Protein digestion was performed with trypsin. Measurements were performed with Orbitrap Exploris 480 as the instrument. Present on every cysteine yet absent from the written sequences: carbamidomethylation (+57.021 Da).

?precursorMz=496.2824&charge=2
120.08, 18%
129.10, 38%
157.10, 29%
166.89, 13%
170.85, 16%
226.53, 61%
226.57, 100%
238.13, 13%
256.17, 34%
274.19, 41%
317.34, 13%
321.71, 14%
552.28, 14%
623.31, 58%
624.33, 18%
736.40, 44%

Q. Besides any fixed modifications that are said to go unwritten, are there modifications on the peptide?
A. None.

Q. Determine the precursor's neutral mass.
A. Evaluating 2 × (m/z − 1.00728) gives 990.550 Da.

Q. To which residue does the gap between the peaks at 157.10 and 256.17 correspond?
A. Difference 99.07, in line with valine (V) (residue mass 99.07).

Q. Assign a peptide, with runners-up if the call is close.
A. {"GVVIAYDVR": "99%"}

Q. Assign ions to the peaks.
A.
129.10,a(2)
157.10,b(2)
256.17,b(3)
274.19,y(2)
552.28,y(4)
623.31,y(5)
736.40,y(6)

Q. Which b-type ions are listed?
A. b2 and b3.

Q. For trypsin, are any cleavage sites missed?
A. None present.